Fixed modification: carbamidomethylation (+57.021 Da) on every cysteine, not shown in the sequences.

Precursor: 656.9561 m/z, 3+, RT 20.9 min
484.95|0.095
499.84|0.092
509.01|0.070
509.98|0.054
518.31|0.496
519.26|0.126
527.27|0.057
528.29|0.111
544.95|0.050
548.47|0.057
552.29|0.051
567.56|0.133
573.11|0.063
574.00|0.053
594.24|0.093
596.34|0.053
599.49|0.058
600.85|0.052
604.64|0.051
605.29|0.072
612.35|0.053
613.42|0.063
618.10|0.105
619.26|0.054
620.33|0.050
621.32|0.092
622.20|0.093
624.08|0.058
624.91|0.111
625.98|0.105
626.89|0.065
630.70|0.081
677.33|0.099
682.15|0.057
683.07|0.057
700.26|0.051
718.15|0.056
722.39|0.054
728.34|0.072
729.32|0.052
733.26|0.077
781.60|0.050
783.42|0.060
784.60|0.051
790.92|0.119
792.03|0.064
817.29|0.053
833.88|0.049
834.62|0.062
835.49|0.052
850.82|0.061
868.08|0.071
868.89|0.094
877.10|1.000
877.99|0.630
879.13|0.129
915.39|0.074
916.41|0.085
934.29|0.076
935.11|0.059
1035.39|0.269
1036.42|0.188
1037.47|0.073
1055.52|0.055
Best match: TDGDDTETVPSEQSHASGK(+8) (secure, 99%)
Chemical formula: C71[13C]6H121N21[15N]2O37
Calculated mass: 1967.8436 Da
Share of listed intensity explained: 37%
Cleavages seen: 8 of 18
Organism: Homo sapiens
Annotation: 518.31 -> y(10)^2 | 567.56 -> y(11)^2 | 594.24 -> y(6) | 605.29 -> b(6) | 618.10 -> y(12)^2 | 722.39 -> y(7) | 790.92 -> y(15)^2 | 877.10 -> y(17)^2 | 1035.39 -> y(10) | 1036.42 -> y(10) isotope

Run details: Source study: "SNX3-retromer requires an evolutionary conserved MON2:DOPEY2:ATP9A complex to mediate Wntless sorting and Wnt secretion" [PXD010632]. The sample material stems from Homo sapiens. The sample: strain: RPE-1; material: cell lysate; extract: GFP nanotrap immunoprecipitation; silac channels: GFP (light), GFP-SNX3 (medium), GFP-SNX12 (heavy). The enzyme used for digestion was trypsin. Fragment spectra were generated by CID and measured on LTQ Orbitrap Velos. Low-resolution MS/MS; allow 0.5 m/z on fragment masses.